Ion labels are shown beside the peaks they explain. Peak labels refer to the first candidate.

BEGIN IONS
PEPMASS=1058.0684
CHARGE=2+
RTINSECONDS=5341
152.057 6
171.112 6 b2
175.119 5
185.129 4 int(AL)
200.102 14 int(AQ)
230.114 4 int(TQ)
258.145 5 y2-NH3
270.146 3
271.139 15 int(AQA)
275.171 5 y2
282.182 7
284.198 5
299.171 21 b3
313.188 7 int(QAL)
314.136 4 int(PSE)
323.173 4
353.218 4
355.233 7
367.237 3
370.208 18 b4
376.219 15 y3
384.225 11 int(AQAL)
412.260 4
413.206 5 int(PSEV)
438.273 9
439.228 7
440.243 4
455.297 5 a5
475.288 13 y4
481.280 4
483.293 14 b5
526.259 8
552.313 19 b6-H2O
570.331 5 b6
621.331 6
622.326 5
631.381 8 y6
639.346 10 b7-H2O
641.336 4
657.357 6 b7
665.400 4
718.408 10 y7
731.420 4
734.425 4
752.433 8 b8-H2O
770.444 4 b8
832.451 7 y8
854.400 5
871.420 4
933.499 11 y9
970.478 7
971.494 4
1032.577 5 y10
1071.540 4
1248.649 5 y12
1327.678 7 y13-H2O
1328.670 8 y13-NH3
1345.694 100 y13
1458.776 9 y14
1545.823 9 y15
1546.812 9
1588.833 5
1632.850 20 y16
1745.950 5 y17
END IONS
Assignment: VAQALSSLPSEVTNSGVVTQK (very strong, 99%)
Chemical formula: C90H155N25O33
Intensity explained: 74%
Cleavages seen: 16 of 20
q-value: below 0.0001
Precursor neutral mass: 2114.122 Da

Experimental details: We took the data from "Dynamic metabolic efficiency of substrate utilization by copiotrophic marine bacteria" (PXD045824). Organisms in this study: Alteromonas macleodii and Ruegeria pomeroyi DSS-3. Cleavage enzyme: trypsin. Data were collected on Orbitrap Fusion.